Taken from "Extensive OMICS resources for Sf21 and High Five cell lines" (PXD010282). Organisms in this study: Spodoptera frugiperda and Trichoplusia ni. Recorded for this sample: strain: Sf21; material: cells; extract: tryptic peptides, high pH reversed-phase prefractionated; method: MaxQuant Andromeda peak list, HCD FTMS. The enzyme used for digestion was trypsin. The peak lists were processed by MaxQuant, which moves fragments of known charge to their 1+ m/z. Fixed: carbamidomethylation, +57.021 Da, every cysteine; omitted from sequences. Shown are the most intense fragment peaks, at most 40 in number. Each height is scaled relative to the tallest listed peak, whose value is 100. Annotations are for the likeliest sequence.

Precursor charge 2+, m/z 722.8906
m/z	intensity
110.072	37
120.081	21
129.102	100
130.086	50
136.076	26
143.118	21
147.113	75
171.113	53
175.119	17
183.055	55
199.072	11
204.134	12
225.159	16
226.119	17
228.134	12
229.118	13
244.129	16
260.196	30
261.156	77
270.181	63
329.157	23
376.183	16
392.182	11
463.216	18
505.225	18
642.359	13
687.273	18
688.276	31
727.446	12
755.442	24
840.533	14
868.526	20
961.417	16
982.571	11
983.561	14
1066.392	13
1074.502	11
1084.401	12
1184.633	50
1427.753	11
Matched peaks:
  147.113 y1 +K
  261.156 y2 +N
  376.183 y3 +N(deam)
  463.216 y4 +S
  329.157 b3 +RGD
  642.359 b6 +VLT
  755.442 b7 +L
  868.526 b8 +L
  982.571 b9 +N
  1184.633 b11 +SN(deam)
  129.102 y1-H2O
  130.086 y1-NH3
  244.129 y2-NH3
  727.446 a7
  840.533 a8
Top candidate: RGDVLTLLNSN(deam)NK
Estimated probability: 99%
Theoretical neutral mass: 1443.7682 Da
Explained intensity: 48%
Backbone bonds with an ion: 8 of 12
Precursor neutral mass: 1443.767 Da
Order not fixed by the main ion series: R1-D3, V4-T6